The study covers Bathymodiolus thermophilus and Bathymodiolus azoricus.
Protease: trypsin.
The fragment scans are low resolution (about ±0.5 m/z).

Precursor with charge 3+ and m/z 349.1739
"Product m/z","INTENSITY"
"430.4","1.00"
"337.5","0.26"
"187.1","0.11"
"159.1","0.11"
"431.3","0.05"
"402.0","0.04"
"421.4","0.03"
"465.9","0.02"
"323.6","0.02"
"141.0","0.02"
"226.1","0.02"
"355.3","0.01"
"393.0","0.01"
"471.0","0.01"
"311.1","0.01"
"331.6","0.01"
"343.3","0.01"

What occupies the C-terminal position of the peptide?
Residue: arginine (R).

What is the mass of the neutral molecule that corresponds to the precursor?
1044.500 Da, found by subtracting 1.00728 from the m/z and multiplying the difference by 3.

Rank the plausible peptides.
1. DAGEFHTLR (0.99)

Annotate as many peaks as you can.
* 430.4 = y7(2+)
* 337.5 = y5(2+)
* 187.1 = b2 or b4(2+)
* 159.1 = a2
* 402.0 = y6(2+)
* 421.4 = y7-H2O(2+)
* 465.9 = y8(2+)

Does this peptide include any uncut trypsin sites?
Missed cleavages: none.

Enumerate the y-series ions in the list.
y5, y6, y7 and y8.

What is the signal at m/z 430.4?
The identity of the m/z 430.4 peak is y7(2+): the last 7 residues (GEFHTLR), charge 2+.